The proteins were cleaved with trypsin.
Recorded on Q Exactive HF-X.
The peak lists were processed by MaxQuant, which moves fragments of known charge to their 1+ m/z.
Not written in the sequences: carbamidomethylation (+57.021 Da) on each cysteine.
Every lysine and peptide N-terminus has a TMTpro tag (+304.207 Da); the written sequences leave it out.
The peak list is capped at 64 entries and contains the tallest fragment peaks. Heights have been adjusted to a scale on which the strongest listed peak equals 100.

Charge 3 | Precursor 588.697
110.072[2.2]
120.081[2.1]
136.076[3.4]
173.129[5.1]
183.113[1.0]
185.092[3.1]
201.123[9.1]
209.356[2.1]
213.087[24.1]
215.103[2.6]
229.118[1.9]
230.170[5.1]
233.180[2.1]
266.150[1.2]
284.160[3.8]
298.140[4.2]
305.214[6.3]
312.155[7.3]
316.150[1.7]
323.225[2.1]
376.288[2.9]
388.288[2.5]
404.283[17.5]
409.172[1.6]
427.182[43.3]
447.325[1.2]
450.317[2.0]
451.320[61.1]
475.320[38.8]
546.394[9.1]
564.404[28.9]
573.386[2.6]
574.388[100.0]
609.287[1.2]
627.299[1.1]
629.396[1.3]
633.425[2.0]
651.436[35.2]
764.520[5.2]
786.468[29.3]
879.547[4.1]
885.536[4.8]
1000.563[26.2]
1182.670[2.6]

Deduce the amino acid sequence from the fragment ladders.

Converting the precursor at m/z 588.697 (3+) to neutral mass gives 1763.069 Da.

Starting from water plus a proton (19.018), the y series reads from the C-terminus:
y1 451.320: +432.302 = K(+304.21)
y2 564.404: +113.084 = L/I
y3 651.436: +87.032 = S
y4 764.520: +113.084 = L/I
y5 879.547: +115.027 = D
Delta mass, final y ion to intact peptide (MH+): 884.53 = residues left unassigned

Series: b; read from: N-terminus; start: a proton (1.007):
b1 404.283: +403.276 = V with the terminal +304.21
b2 475.320: +71.037 = A
b3 574.388: +99.068 = V
b5 786.468: +212.080 = maybe D + P; order not shown
b6 885.536: +99.068 = V
b7 1000.563: +115.027 = D

Result: VAV[212.080 Da]VDLSLK, incomplete where a mass is shown. Read L as L or I.

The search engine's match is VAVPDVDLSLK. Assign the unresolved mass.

The gap of 212.080 is PD, calculated 212.080.
Peptide mass: 1763.069 Da (calculated).

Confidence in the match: very strong
Annotation:
b3	574.388
y1	451.320
internal-PDVD	427.182
b2	475.320
y3	651.436
b5	786.468
y2	564.404
b7	1000.563
internal-PD	213.087
b1	404.283
a3	546.394
internal-LS	201.123
internal-VPD	312.155
cleaved tag	305.214
y4	764.520
internal-LS-CO	173.129
b6	885.536
internal-DLS-H2O	298.140
y5	879.547
internal-PD-CO	185.092
a1	376.288
b9-H2O	1182.670
internal-DV	215.103
y3-H2O	633.425
internal-DL	229.118
internal-DLS	316.150
a2	447.325
internal-PDVDLS	627.299
internal-LS-H2O	183.113